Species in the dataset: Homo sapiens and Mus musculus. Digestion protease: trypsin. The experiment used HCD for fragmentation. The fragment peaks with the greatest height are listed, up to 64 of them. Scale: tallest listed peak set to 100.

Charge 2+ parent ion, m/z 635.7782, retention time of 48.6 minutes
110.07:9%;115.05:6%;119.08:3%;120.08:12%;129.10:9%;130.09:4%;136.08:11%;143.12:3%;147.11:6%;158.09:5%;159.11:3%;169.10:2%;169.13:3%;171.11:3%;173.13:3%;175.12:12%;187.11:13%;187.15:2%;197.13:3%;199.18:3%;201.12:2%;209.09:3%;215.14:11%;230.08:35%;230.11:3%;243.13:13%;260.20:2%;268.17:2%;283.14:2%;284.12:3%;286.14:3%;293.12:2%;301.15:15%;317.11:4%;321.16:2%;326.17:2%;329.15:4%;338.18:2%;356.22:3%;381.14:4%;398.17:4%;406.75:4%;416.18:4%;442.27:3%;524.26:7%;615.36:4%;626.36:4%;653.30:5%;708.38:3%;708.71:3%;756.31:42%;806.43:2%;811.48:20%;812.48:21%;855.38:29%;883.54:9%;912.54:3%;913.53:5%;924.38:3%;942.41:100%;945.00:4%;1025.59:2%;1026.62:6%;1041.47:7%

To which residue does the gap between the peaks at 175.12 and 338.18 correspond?
It works out to 163.06, which fits tyrosine (Y) (residue mass 163.06).

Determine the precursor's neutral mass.
1269.542 Da, i.e. (m/z − 1.00728) × 2.

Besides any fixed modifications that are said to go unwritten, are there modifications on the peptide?
No, none.

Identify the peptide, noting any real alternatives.
  GGDVSVCEWYR (firm)

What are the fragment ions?
| m/z | ion |
|---|---|
| 115.05 | b2+ |
| 136.08 | imm(Y) |
| 158.09 | y1-NH3+ |
| 159.11 | internal VS-CO |
| 169.10 | internal VS-H2O |
| 175.12 | y1+ |
| 187.11 | internal VS |
| 230.08 | b3+ |
| 301.15 | a4+ |
| 321.16 | y2-NH3+ |
| 329.15 | b4+ |
| 338.18 | y2+ |
| 398.17 | b5-H2O+ |
| 416.18 | b5+ |
| 524.26 | y3+ |
| 653.30 | y4+ |
| 756.31 | y5+ |
| 855.38 | y6+ |
| 942.41 | y7+ |
| 1041.47 | y8+ |

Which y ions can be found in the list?
y1, y2, y3, y4, y5, y6, y7 and y8.

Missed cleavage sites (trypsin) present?
There are none.

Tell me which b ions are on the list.
b2, b3, b4 and b5.